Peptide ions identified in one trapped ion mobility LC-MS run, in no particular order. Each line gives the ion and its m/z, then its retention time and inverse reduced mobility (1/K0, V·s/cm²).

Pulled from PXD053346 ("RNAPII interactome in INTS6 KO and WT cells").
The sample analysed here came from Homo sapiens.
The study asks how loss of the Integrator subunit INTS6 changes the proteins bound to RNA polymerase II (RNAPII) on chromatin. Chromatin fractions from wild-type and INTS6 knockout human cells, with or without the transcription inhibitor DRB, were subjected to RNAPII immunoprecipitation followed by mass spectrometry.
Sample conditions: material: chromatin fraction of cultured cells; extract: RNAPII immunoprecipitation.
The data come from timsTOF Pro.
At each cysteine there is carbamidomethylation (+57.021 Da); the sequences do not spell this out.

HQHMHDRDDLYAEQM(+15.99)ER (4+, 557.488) RT 8.2 min; 1/K0 = 0.801
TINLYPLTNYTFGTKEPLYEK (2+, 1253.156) RT 35.5 min; 1/K0 = 1.279
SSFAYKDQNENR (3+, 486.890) RT 9.0 min; 1/K0 = 0.737
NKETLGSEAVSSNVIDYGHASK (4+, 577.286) RT 18.5 min; 1/K0 = 0.836
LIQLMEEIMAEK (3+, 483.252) RT 40.8 min; 1/K0 = 0.765
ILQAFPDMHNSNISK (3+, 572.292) RT 22.8 min; 1/K0 = 0.809
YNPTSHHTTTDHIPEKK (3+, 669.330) RT 6.6 min; 1/K0 = 0.832
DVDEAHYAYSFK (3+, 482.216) RT 19.7 min; 1/K0 = 0.796
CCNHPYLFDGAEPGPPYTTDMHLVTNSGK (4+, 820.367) RT 28.9 min; 1/K0 = 0.959
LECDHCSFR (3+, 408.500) RT 9.9 min; 1/K0 = 0.728
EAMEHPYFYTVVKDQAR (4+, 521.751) RT 22.3 min; 1/K0 = 0.839
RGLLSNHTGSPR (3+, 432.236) RT 7.9 min; 1/K0 = 0.778
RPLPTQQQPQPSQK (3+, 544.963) RT 8.4 min; 1/K0 = 0.795
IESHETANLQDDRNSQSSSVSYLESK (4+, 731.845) RT 16.4 min; 1/K0 = 0.942
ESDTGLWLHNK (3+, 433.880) RT 18.0 min; 1/K0 = 0.747
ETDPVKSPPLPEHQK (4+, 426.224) RT 12.6 min; 1/K0 = 0.756
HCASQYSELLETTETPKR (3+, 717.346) RT 19.1 min; 1/K0 = 0.929
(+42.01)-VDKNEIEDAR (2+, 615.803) RT 18.0 min; 1/K0 = 0.894
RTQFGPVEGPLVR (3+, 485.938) RT 21.8 min; 1/K0 = 0.784
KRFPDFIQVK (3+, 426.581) RT 20.8 min; 1/K0 = 0.775
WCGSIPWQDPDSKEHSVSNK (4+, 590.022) RT 21.2 min; 1/K0 = 0.877
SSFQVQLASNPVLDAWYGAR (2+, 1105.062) RT 42.1 min; 1/K0 = 1.200
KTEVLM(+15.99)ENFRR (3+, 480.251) RT 12.0 min; 1/K0 = 0.768
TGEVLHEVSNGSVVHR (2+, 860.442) RT 14.2 min; 1/K0 = 1.053
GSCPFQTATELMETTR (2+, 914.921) RT 33.5 min; 1/K0 = 1.063
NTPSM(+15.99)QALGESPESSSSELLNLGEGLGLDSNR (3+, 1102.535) RT 39.0 min; 1/K0 = 1.068
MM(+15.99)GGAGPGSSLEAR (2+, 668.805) RT 13.1 min; 1/K0 = 0.905
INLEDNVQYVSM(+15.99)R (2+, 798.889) RT 23.9 min; 1/K0 = 1.010
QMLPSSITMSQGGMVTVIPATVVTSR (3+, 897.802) RT 40.3 min; 1/K0 = 1.120
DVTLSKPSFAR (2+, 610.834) RT 18.3 min; 1/K0 = 0.902
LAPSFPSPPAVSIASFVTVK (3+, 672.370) RT 42.6 min; 1/K0 = 0.844
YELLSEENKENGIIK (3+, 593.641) RT 22.0 min; 1/K0 = 0.832
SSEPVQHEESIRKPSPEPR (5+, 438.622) RT 9.0 min; 1/K0 = 0.764
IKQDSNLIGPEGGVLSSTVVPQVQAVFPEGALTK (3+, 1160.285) RT 40.8 min; 1/K0 = 1.148
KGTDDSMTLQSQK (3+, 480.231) RT 9.0 min; 1/K0 = 0.751
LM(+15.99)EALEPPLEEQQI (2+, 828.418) RT 33.0 min; 1/K0 = 1.046
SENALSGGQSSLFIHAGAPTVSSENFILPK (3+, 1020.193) RT 34.8 min; 1/K0 = 1.043
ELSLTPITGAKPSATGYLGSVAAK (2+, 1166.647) RT 30.1 min; 1/K0 = 1.265
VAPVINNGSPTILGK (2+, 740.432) RT 24.6 min; 1/K0 = 0.995
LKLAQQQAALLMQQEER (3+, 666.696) RT 25.0 min; 1/K0 = 0.857
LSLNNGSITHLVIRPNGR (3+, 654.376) RT 24.8 min; 1/K0 = 0.913
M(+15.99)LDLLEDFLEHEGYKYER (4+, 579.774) RT 40.1 min; 1/K0 = 0.839
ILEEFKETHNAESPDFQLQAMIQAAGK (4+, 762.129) RT 33.6 min; 1/K0 = 0.981
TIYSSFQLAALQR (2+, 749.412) RT 32.3 min; 1/K0 = 1.014